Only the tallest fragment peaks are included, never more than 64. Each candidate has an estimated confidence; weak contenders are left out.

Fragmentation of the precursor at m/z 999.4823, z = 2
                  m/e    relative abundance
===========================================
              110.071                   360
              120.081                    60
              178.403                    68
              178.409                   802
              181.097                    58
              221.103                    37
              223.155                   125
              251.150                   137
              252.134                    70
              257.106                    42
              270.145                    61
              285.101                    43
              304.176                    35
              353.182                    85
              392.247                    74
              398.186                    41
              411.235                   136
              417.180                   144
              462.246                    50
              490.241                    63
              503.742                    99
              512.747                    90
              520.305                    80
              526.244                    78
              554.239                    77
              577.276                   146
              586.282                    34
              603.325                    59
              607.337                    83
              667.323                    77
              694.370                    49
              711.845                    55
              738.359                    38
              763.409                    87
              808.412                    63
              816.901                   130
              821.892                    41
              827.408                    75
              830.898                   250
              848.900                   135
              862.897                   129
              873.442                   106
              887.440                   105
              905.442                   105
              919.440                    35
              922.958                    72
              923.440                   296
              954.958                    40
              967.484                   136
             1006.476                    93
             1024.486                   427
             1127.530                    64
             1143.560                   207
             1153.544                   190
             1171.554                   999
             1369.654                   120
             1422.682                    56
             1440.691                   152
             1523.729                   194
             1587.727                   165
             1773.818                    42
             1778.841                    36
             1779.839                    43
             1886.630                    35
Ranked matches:
* [+304.2071]-SQSSNDTFPTAM[+15.9949]HIAA - 99%
Elemental formula: C78[13C]7H133N21[15N]2O30S
Theoretical neutral mass: 1996.9485 Da
Intensity explained: 63%
Bond coverage: 14 of 15
Species: Homo sapiens
Measured neutral mass: 1996.950 Da
Order taken from the database: P9-T10
Peak assignments:
110.071  H immonium
120.081  F immonium
223.155  int. HI-28
251.150  int. HI
252.134  int. PTA-18
257.106  int. M[+15.9949]H-28
270.145  int. PTA
285.101  int. M[+15.9949]H
392.247  b1
398.186  int. M[+15.9949]HI
411.235  y4
417.180  int. PTAM[+15.9949]
520.305  b2
554.239  int. PTAM[+15.9949]H
607.337  b3
667.323  int. PTAM[+15.9949]HI
694.370  b4
763.409  y8-64
808.412  b5
827.408  y8
862.897  b13^2
919.440  b14^2
923.440  b6
954.958  b15^2
967.484  parent-64^2
1006.476  b7-18
1024.486  b7
1143.560  a8
1153.544  b8-18
1171.554  b8
1369.654  b10
1422.682  b11-18
1440.691  b11
1523.729  b12-64
1587.727  b12

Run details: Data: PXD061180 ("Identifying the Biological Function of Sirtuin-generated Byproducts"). The sample originates from Homo sapiens. Experimental condition: strain: HCT116; material: cell lysate; extract: soluble fraction after 48-58 °C heat gradient; multiplexed treatments: water control, O-acetyl-ADP-ribose, ADP-ribose, nicotinamide, NAD, AMP (1 mM each). Protein digestion was performed with trypsin. Acquired on Orbitrap Fusion Lumos with HCD.